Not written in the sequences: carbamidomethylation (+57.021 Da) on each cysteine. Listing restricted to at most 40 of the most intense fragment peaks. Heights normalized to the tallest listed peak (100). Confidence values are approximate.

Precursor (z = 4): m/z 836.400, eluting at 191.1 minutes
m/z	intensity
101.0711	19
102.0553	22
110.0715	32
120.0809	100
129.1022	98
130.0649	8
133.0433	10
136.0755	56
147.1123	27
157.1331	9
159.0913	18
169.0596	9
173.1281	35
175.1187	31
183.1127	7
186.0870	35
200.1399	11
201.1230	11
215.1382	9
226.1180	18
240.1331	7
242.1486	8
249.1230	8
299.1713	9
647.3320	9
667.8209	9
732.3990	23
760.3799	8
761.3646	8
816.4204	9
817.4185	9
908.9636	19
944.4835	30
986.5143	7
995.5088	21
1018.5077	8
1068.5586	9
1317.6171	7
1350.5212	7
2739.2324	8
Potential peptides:
1. EGMTKEECLQ(deam)FTANALALAMERDGSSGGVIR [45%]
2. EGMTKEECLQFTANALALAMERDGSSGGVIR with an M+1 precursor [10%]
A deamidated peptide is hard to tell from a heavier isotope of the unmodified one.
Ions assigned (best match):
a1	102.06
F immonium	120.08
C(cam) immonium	133.04
b2-H2O	169.06
y1	175.12
int(NAL)	299.17
y13(2+)	667.82
y8	732.40
y16(2+)	816.42
y18(2+)	908.96
y19(2+)	944.48
y10-NH3	986.51
y21(2+)	1068.56
y13-NH3	1317.62

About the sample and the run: Biological source: Homo sapiens. Conditions of this sample: material: primary fibroblasts; treatment: interleukin 1-beta; extract: cytoplasmic fraction; method: Q Exactive, data-dependent, label-free. Digested with trypsin. Fragmentation was done with HCD.